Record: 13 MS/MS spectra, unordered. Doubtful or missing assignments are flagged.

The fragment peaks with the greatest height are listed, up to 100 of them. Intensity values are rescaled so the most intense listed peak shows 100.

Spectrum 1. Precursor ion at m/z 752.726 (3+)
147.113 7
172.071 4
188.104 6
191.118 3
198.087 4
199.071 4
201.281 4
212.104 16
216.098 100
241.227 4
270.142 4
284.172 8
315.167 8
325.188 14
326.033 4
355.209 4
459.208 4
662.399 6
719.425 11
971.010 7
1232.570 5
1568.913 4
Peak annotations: none made
Proposed sequence: unknown

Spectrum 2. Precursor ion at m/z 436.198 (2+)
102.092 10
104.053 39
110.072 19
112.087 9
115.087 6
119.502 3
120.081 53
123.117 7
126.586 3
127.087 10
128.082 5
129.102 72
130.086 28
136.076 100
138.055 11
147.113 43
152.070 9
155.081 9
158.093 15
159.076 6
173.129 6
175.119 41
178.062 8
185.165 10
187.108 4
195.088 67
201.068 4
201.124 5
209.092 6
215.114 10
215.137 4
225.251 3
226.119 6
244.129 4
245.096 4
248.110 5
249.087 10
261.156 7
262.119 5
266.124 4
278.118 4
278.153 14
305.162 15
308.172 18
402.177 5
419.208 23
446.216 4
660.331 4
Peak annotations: none made
Proposed sequence: unidentified

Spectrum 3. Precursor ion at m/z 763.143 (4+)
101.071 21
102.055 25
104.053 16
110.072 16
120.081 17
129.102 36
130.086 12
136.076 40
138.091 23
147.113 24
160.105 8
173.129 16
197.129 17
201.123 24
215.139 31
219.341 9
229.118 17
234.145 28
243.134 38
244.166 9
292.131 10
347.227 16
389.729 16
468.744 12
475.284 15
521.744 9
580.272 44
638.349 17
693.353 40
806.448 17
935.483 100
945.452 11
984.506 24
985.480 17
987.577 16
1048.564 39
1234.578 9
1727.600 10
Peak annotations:
- 147.113: y1 +K
- 468.744: y8(2+)
- 935.483: b16(2+)
- 129.102: y1-18
- 130.086: y1-17
- 101.071: immonium Q
- 102.055: immonium E
- 104.053: immonium M
- 120.081: immonium F
Proposed sequence: LRDSGLFPFFKDIFVSEDTGFQKPMK (60%); DITNDQLNDMIFKGISIKASVVQQDEK (15%)

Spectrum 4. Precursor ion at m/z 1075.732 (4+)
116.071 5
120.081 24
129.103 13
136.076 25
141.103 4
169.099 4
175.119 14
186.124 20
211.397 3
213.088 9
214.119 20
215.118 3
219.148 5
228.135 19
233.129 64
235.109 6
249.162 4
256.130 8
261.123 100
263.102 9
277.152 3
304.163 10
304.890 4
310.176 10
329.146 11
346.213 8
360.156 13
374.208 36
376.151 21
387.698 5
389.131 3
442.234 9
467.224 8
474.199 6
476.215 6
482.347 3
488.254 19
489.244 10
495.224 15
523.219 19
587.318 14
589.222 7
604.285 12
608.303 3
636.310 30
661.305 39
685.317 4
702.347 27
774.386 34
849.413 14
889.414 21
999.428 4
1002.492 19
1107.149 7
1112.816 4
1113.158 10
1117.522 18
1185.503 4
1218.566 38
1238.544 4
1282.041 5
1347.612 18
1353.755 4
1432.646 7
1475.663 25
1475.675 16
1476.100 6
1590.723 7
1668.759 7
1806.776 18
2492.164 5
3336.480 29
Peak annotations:
- 175.119: y1 +R
- 304.163: y2 +E
- 467.224: y3 +Y
- 604.285: y4 +H
- 661.305: y5 +G
- 774.386: y6 +L
- 387.698: y6(2+)
- 889.414: y7 +D
- 1002.492: y8 +L
- 1117.522: y9 +D
- 1218.566: y10 +T
- 1347.612: y11 +E
- 1475.675: y13 +GA
- 1590.723: y14 +D
- 1806.776: y16 +TD
- 1475.663: y26(2+)
- 3336.480: y30
- 1668.759: y30(2+)
- 1112.816: y30(3+)
- 263.102: b2 +FD
- 360.156: b3 +P
- 523.219: b4 +Y
- 636.310: b5 +I
- 849.413: b7 +NV
- 1432.646: b26-18(2+)
- 235.109: a2
- 495.224: a4
- 608.303: a5
- 186.124: internal-NV-28
- 213.088: internal-DP
- 214.119: internal-NV
- 228.135: internal-IN
- 233.129: internal-PY-28
- 249.162: internal-YI-28
- 256.130: internal-PGT
- 261.123: internal-PY
- 277.152: internal-YI
- 329.146: internal-NVD
- 346.213: internal-VFV
- 374.208: internal-PYI
- 376.151: internal-DPY
- 389.131: internal-TDDG
- 474.199: internal-PGTMS
- 476.215: internal-SPYQ
- 587.318: internal-PYINV
- 702.347: internal-PYINVD
- 120.081: immonium F
- 136.076: immonium Y
- 1113.158: y30(3+) iso1
Proposed sequence: FDPYINVDPGTMSPYQHGEVFVTDDGAETDLDLGHYER (99%)

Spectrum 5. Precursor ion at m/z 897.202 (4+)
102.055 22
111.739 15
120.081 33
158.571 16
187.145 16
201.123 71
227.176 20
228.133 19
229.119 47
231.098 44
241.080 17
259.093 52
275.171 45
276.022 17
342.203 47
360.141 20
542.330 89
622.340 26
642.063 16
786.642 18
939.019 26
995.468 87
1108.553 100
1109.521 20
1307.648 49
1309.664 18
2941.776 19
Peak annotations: none made
Proposed sequence: unknown

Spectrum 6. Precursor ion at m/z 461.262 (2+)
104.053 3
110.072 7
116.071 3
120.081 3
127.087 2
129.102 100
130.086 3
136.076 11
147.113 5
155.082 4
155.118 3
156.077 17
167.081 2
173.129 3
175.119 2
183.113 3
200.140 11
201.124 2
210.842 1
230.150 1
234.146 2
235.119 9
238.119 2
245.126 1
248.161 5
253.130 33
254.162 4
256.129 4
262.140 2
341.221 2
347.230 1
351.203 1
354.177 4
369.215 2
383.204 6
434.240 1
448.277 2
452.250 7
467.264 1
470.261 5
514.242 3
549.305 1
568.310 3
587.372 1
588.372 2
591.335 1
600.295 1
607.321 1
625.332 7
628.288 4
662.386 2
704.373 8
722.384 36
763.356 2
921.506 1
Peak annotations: none made
Proposed sequence: not identified

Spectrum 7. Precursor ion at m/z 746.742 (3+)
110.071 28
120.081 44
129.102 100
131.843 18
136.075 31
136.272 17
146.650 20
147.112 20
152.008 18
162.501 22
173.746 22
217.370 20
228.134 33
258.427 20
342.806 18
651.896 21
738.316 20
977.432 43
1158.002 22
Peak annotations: none made
Proposed sequence: unidentified

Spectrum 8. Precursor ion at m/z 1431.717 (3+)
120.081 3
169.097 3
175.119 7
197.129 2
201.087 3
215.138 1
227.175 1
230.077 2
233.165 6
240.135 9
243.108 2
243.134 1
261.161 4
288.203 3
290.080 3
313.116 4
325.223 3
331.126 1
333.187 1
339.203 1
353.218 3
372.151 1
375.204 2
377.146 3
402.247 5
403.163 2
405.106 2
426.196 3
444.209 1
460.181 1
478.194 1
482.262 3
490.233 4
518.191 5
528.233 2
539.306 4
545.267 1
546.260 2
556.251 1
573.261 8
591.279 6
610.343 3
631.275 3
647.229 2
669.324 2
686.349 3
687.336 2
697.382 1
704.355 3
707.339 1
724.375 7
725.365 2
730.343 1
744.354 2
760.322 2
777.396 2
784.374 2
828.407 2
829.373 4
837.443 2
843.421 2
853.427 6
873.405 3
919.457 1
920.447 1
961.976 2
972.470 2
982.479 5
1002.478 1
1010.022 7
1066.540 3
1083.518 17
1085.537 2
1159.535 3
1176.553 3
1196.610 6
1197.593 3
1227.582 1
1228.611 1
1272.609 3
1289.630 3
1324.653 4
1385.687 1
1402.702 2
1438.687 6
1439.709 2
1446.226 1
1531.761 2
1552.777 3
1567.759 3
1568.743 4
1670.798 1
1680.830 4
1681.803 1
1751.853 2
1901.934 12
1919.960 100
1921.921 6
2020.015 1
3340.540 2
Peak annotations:
- 175.119: y1 +R
- 288.203: y2 +I
- 402.247: y3 +N
- 539.306: y4 +H
- 610.343: y5 +A
- 724.375: y6 +N
- 853.427: y7 +E
- 982.479: y8 +E
- 1083.518: y9 +T
- 1196.610: y10 +I
- 1324.653: y11 +Q
- 1438.687: y12 +N
- 1567.759: y13 +E
- 784.374: y13(2+)
- 1680.830: y14 +I
- 1751.853: y15 +A
- 1919.960: y17 +PA
- 1010.022: y18(2+) +V
- 1066.540: y19(2+) +L
- 1446.226: y25(2+)
- 261.161: b2 +LF
- 375.204: b3 +N
- 490.233: b4 +D
- 591.279: b5 +T
- 704.355: b6 +I
- 919.457: b8 +TN
- 1176.553: b10 +QE
- 1289.630: b11 +L
- 1402.702: b12 +L
- 1531.761: b13 +E
- 1901.934: y17-18
- 573.261: b5-18
- 686.349: b6-18
- 687.336: b6-17
- 1159.535: b10-17
- 1272.609: b11-17
- 1385.687: b12-17
- 233.165: a2
- 169.097: internal-PA
- 197.129: internal-VP
- 215.138: internal-TI
- 227.175: internal-LL
- 230.077: internal-ND
- 240.135: internal-PAA
- 243.108: internal-NQ
- 243.134: internal-EL
- 290.080: internal-DC[+71.0371]
- 313.116: internal-NDT-18
- 331.126: internal-NDT
- 339.203: internal-VPAA
- 353.218: internal-PAAI
- 372.151: internal-NQE
- 377.146: internal-FND
- 403.163: internal-LDC[+71.0371]
- 405.106: internal-DC[+71.0371]D
- 444.209: internal-NDTI
- 478.194: internal-FNDT
- 482.262: internal-PAAIE
- 518.191: internal-LDC[+71.0371]D
- 120.081: immonium F
Proposed sequence: LFNDTITNQELLELDC[+71.0371]DILVPAAIENQITEENAHNIR (90%)

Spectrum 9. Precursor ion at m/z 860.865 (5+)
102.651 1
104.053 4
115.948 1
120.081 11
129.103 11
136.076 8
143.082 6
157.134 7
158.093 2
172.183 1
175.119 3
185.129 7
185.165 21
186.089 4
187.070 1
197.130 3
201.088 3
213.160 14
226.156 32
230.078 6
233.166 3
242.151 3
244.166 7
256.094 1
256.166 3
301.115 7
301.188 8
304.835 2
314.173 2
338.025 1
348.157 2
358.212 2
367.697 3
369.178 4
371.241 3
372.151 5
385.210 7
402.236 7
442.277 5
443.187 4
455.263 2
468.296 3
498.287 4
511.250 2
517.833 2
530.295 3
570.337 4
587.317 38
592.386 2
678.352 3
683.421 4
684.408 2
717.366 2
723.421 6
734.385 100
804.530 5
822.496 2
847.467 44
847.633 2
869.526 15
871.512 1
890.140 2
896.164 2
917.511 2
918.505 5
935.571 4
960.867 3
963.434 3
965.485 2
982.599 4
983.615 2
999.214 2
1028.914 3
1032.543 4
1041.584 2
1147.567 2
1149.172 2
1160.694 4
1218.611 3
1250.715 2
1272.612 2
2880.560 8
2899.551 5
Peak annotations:
- 175.119: y1 +R
- 1272.612: y22(2+)
- 213.160: b2 +VL
- 982.599: b9
- 822.496: b15(2+)
- 158.093: y1-17
- 185.165: a2
- 136.076: immonium Y
Proposed sequence: VLKNAETLLHQIAVLLQTIPNDIQVEGHTDSRNISTYR (60%)

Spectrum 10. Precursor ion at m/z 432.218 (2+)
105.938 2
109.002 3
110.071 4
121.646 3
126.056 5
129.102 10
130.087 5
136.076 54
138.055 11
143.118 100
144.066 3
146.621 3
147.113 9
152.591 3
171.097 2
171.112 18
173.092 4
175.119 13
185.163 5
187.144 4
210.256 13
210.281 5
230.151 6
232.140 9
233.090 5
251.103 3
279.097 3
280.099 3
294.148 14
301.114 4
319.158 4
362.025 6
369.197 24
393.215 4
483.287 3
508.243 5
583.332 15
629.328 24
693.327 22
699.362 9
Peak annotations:
- 147.113: y1 +K
- 294.148: y2 +M[+15.9949]
- 393.215: y3 +V
- 508.243: y4 +D
- 693.327: y6 +GQ
- 171.112: b2 +AV
- 129.102: y1-18
- 130.087: y1-17
- 230.151: y2-64
- 629.328: y6-64
- 143.118: a2
- 301.114: internal-GQD
Proposed sequence: AVGQDVM[+15.9949]K (90%)

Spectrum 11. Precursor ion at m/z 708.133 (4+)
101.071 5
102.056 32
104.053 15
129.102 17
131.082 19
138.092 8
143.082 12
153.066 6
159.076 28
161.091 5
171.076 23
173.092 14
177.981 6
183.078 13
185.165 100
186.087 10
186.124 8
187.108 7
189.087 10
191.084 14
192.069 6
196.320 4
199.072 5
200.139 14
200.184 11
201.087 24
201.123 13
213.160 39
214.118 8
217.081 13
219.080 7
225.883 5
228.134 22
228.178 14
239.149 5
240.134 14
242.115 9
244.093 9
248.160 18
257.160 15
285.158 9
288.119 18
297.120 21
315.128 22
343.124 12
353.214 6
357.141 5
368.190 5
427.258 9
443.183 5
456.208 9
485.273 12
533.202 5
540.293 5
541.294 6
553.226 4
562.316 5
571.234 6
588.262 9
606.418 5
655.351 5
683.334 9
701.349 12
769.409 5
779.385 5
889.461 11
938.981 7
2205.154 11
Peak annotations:
- 248.160: y2 +TK
- 562.316: y5 +NTV
- 889.461: y17(2+)
- 938.981: y18(2+) +V
- 213.160: b2 +LV
- 129.102: y1-18
- 185.165: a2
- 288.119: internal-DTA
- 297.120: internal-EAN-18
- 315.128: internal-EAN
- 101.071: immonium Q
- 102.056: immonium E
Proposed sequence: LVEANVDVIVIDTAHGHSQGVLNTVTK (60%)

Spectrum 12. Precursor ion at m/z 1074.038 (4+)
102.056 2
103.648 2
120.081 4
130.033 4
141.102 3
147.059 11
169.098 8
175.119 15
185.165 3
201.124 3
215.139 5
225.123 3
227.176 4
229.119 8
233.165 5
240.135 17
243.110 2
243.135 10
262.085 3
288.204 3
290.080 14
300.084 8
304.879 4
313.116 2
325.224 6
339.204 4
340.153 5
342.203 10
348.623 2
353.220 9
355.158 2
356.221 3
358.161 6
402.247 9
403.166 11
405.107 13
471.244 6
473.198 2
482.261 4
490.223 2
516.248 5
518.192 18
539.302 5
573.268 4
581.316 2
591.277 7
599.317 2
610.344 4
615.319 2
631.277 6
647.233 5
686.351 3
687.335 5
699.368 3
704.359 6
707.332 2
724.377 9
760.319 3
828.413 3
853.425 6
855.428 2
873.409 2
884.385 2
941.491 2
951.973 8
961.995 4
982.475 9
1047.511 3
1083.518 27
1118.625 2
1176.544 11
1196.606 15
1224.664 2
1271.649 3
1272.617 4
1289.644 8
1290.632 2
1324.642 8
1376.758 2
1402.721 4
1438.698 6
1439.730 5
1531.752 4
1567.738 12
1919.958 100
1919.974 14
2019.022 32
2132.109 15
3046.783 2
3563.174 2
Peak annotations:
- 175.119: y1 +R
- 288.204: y2 +I
- 402.247: y3 +N
- 539.302: y4 +H
- 610.344: y5 +A
- 724.377: y6 +N
- 853.425: y7 +E
- 982.475: y8 +E
- 1083.518: y9 +T
- 1196.606: y10 +I
- 1324.642: y11 +Q
- 1438.698: y12 +N
- 1567.738: y13 +E
- 1919.958: y17
- 2019.022: y18 +V
- 2132.109: y19 +L
- 490.223: b4
- 591.277: b5 +T
- 704.359: b6 +I
- 1047.511: b9 +TNQ
- 1176.544: b10 +E
- 1289.644: b11 +L
- 1402.721: b12 +L
- 1531.752: b13 +E
- 951.973: y17-17(2+)
- 473.198: b4-17
- 573.268: b5-18
- 686.351: b6-18
- 687.335: b6-17
- 1271.649: b11-18
- 1272.617: b11-17
- 233.165: a2
- 141.102: internal-PA-28
- 169.098: internal-PA
- 201.124: internal-LD-28
- 215.139: internal-TI
- 225.123: internal-EL-18
- 227.176: internal-LL
- 229.119: internal-LD
- 240.135: internal-PAA
- 243.110: internal-NQ
- 243.135: internal-EL
- 262.085: internal-DC[+71.0371]-28
- 290.080: internal-DC[+71.0371]
- 339.204: internal-VPAA
- 340.153: internal-ELD-18
- 342.203: internal-DIL
- 353.220: internal-PAAI
- 358.161: internal-ELD
- 403.166: internal-LDC[+71.0371]
- 405.107: internal-DC[+71.0371]D
- 471.244: internal-LELD
- 482.261: internal-PAAIE
- 516.248: internal-C[+71.0371]DIL
- 518.192: internal-LDC[+71.0371]D
- 102.056: immonium E
- 120.081: immonium F
Proposed sequence: LFNDTITNQELLELDC[+71.0371]DILVPAAIENQITEENAHNIR (90%)

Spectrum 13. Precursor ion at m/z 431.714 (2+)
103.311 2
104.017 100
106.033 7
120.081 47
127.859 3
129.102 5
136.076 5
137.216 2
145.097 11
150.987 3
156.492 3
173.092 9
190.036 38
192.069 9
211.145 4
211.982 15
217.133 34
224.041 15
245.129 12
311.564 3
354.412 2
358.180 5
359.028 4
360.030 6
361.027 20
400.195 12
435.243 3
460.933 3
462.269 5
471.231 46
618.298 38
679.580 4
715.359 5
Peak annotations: none made
Proposed sequence: unassigned

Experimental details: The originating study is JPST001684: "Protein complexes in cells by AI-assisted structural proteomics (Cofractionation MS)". Organism: Bacillus subtilis subsp. subtilis str. 168. Peptides were generated by digestion with trypsin. Analysis was carried out on Q Exactive.